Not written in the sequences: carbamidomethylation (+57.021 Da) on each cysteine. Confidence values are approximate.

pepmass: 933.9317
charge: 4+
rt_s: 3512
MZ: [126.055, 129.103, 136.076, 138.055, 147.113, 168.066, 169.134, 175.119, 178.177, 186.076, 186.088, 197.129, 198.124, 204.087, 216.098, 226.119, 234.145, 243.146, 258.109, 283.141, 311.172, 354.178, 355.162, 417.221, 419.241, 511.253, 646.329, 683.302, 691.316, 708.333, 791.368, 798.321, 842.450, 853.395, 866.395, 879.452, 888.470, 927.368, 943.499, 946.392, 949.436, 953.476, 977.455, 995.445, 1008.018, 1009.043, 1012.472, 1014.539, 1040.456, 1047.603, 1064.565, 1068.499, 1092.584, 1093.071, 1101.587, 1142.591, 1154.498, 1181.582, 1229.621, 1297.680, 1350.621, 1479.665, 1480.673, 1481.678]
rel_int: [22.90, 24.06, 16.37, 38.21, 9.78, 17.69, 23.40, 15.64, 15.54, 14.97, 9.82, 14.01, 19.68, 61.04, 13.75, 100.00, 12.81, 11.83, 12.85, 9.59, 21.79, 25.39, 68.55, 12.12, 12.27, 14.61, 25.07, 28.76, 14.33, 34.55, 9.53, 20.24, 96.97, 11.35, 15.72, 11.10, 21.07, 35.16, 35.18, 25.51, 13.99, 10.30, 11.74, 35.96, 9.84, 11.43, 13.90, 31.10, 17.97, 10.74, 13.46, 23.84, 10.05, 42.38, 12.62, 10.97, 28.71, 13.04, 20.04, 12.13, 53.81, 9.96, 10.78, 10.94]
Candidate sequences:
1) RYVSSDGTEKEEVTMQGMPQEPVNIEDGDNYSK [high, 90%]
Intensity explained: 36%
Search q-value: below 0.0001
Taxon: Mus musculus
Order not fixed by the main ion series: R1-V3, S4-D6, G7-T8, K10-E12, V13-T14, M15-G17, M18-Q20, P22-V23, G28-D29, N30-Y31
Matched peaks: y1 (147.113); y2 (234.145); y4 (511.253); y6 (683.302); y7 (798.321); y8 (927.368); y9 (1040.456); y10 (1154.498); y12 (1350.621); y13 (1479.665); b3 (419.241); b6 (708.333); b8 (866.395); b9 (995.445); b12 2+ (691.316); b14 2+ (791.368); b17 2+ (949.436); y1-H2O (129.103); int. PVN (311.172); int. PQE (355.162); Imm-Y (136.076); y13 isotope (1480.673); y13 2nd isotope (1481.678)

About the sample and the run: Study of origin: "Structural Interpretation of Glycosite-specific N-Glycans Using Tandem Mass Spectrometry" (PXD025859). The peptides result from digestion with trypsin. Peptides were fragmented with HCD and the spectra were recorded on Orbitrap Fusion Lumos.